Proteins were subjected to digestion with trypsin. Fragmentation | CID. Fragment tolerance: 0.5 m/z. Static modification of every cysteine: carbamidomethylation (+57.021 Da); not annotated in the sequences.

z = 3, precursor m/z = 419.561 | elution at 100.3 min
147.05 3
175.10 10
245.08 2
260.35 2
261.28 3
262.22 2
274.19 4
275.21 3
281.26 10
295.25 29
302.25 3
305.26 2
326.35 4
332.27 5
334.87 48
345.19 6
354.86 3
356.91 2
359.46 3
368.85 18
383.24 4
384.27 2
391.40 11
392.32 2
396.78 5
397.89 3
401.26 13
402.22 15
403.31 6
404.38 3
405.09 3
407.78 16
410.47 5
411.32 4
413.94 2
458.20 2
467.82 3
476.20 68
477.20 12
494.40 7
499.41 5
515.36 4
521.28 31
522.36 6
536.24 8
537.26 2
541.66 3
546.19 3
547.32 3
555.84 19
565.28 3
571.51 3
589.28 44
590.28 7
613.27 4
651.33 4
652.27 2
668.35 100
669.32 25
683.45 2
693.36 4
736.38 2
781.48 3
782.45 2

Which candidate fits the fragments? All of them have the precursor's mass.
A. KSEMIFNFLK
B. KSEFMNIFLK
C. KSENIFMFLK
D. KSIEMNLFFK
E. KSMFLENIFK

Answer: A

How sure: secure
Ion assignments:
ion	m/z
y1	147.05
b5++	295.25
y5++	334.87
b3	345.19
b6++	368.85
y6++	391.40
b4-H2O	458.20
b4	476.20
b4 iso1	477.20
y4	521.28
y4 iso1	522.36
b9++ or y9-H2O++	555.84
b5	589.28
b5 iso1	590.28
y5	668.35
y5 iso1	669.32
b6	736.38
y6	781.48
y6 iso1	782.45